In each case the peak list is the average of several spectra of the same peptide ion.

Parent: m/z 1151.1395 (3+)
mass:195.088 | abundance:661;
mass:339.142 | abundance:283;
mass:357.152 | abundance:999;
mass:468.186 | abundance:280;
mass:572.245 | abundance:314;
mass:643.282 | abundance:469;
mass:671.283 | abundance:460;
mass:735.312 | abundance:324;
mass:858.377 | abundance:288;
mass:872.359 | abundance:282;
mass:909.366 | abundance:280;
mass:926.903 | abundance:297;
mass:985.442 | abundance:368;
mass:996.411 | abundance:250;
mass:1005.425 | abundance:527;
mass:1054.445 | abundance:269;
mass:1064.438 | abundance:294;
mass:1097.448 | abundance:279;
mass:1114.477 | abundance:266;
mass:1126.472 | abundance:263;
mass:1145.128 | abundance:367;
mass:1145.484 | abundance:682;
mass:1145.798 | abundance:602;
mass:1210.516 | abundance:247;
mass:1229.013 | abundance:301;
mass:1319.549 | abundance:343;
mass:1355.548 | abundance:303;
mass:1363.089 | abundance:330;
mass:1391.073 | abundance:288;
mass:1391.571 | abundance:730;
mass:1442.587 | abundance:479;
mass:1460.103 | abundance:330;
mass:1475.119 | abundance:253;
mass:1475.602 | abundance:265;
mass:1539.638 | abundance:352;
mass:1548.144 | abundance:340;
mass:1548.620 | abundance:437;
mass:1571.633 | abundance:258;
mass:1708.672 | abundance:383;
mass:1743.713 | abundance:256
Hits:
1) SSSSGQHGSGLGESSGFGHHESSSGQSSSYSQHGSG (good)
Theoretical neutral mass: 3450.3965 Da
Share of listed intensity explained: 72%
Backbone bonds with an ion: 13 of 35
Protein: Hornerin (HRNR, Q86YZ3)
Residues the ladder does not order: S1-H7, G8-G10, G12-S14, S15-H19, S23-Q26, S31-Q32, H33-G36
Peak identities:
mass:195.088 | abundance:661 | label:int. HG;
mass:339.142 | abundance:283 | label:y4-H2O;
mass:357.152 | abundance:999 | label:y4;
mass:468.186 | abundance:280 | label:y5-NH3;
mass:572.245 | abundance:314 | label:y6;
mass:643.282 | abundance:469 | label:a7;
mass:671.283 | abundance:460 | label:b7;
mass:735.312 | abundance:324 | label:y7;
mass:858.377 | abundance:288 | label:?;
mass:872.359 | abundance:282 | label:b10;
mass:909.366 | abundance:280 | label:y9;
mass:926.903 | abundance:297 | label:?;
mass:985.442 | abundance:368 | label:b11;
mass:996.411 | abundance:250 | label:y10;
mass:1005.425 | abundance:527 | label:b21++;
mass:1054.445 | abundance:269 | label:?;
mass:1064.438 | abundance:294 | label:?;
mass:1097.448 | abundance:279 | label:y22++;
mass:1114.477 | abundance:266 | label:?;
mass:1126.472 | abundance:263 | label:?;
mass:1145.128 | abundance:367 | label:precursor-H2O+++;
mass:1145.484 | abundance:682 | label:precursor-NH3+++;
mass:1145.798 | abundance:602 | label:?;
mass:1210.516 | abundance:247 | label:?;
mass:1229.013 | abundance:301 | label:?;
mass:1319.549 | abundance:343 | label:?;
mass:1355.548 | abundance:303 | label:y14;
mass:1363.089 | abundance:330 | label:?;
mass:1391.073 | abundance:288 | label:y29++;
mass:1391.571 | abundance:730 | label:y29++ isotope;
mass:1442.587 | abundance:479 | label:y15;
mass:1460.103 | abundance:330 | label:?;
mass:1475.119 | abundance:253 | label:b31-H2O++;
mass:1475.602 | abundance:265 | label:b31-NH3++;
mass:1539.638 | abundance:352 | label:b32-NH3++;
mass:1548.144 | abundance:340 | label:b32++;
mass:1548.620 | abundance:437 | label:?;
mass:1571.633 | abundance:258 | label:y16;
mass:1708.672 | abundance:383 | label:y17;
mass:1743.713 | abundance:256 | label:b19

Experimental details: The sample was prepared from Homo sapiens. Fragmentation was done with HCD.